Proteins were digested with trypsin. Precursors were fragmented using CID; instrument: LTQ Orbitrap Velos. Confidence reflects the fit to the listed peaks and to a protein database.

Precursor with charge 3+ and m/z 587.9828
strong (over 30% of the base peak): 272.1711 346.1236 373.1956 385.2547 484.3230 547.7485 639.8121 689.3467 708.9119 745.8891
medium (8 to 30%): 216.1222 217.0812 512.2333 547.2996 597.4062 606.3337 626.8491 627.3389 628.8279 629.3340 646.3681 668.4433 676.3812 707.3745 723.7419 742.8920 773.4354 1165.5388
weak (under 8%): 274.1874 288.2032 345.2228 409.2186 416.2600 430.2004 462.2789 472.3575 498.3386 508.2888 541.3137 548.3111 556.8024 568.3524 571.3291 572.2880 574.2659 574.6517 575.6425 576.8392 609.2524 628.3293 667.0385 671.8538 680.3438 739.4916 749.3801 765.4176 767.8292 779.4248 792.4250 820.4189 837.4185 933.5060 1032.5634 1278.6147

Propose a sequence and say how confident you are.
SEEPPSPADLAALVLPR (prob. 99%)

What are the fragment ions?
{"y4": 484.3230, "y3": 385.2547, "y14++": 708.9119, "y2": 272.1711, "b3": 346.1236, "y5": 597.4062, "y6": 668.4433, "y15++": 773.4354, "b12": 1165.5388, "b2": 217.0812, "b13": 1278.6147, "b6-H2O": 609.2524}